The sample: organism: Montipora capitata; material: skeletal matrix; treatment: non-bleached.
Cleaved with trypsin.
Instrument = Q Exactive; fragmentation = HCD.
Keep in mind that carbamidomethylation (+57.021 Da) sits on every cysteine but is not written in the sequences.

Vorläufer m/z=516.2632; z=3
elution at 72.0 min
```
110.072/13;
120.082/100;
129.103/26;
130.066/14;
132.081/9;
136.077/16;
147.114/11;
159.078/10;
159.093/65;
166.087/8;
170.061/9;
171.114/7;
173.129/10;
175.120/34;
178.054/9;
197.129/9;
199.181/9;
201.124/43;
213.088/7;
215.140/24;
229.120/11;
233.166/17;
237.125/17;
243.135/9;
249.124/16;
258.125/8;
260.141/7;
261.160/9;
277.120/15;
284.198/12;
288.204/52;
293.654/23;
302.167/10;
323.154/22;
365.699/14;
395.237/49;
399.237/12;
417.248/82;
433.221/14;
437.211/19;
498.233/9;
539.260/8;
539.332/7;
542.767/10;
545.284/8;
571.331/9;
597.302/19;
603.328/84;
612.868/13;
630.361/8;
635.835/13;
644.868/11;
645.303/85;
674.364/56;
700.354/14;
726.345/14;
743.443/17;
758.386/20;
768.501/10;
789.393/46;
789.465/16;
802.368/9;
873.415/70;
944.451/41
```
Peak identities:
y1+ 175.120
y2+ 288.204
y3+ 417.248
y4+ 603.328
y4++ 302.167
y5+ 674.364
y6+ 789.393
y10++ 635.835
y11++ 700.354
b2+ 277.120
b3+ 433.221
b5+ 645.303
b5++ 323.154
b6+ 758.386
b7+ 873.415
b7++ 437.211
b8+ 944.451
y3-H2O+ 399.237
y4-NH3++ 293.654
a2+ 249.124
internal DI-CO 201.124
internal PD 213.088
internal EL-CO 215.140
internal DI 229.120
internal EL 243.135
internal AW 258.125
internal ERPD 498.233
immonium F 120.082
immonium W 159.093
Matches:
#1 FERPDIDAWELR (confidence 0.99)
Modified residues: none
Explained intensity: 69%
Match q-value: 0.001
Precursor neutral mass: 1545.768 Da
Termini: one end was not made by the enzyme